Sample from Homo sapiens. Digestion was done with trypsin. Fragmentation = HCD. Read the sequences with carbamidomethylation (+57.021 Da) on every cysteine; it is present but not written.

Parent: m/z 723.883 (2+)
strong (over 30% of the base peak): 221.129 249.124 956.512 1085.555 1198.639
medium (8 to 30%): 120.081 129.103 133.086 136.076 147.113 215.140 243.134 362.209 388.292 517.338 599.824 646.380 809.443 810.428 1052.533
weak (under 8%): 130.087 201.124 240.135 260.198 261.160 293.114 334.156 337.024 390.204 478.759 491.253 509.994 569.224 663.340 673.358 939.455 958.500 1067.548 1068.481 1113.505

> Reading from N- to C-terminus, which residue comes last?
Lysine, K.

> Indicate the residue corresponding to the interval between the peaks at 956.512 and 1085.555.
Difference 129.043, in line with glutamate (E) (residue mass 129.043).

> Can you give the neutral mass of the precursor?
Evaluating 2 × (m/z − 1.00728) gives 1445.751 Da.

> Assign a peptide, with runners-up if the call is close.
TFLEFYEEKIK
Est. probability: 0.99
Alternatives: nothing close

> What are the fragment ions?
a_2 (221.129), b_2 (249.124), y_7 (956.512), y_8 (1085.555), y_9 (1198.639), y_6 (809.443), F immonium (120.081), y_1-H2O (129.103), int. LE (243.134), b_3 (362.209), y_9++ (599.824), y_5 (646.380), Y immonium (136.076), y_4 (517.338), int. LE-CO (215.140), y_1 (147.113), y_3 (388.292), b_4 (491.253), int. EFYE (569.224), y_2 (260.198), y_1-NH3 (130.087), y_8-H2O (1067.548), int. FLE (390.204), y_10++ (673.358), y_7++ (478.759), int. FL (261.160), int. YE (293.114)

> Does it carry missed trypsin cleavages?
Missed sites: 1, after K9.

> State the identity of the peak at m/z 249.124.
Peak m/z 249.124 -> b_2: the first 2 residues (TF), charge 1+.

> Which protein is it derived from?
mRNA cap guanine-N(7) methyltransferase (RNMT, O43148), residues 394 to 404.

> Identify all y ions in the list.
y1, y2, y3, y4, y5, y6, y7, y8, y9 and y10.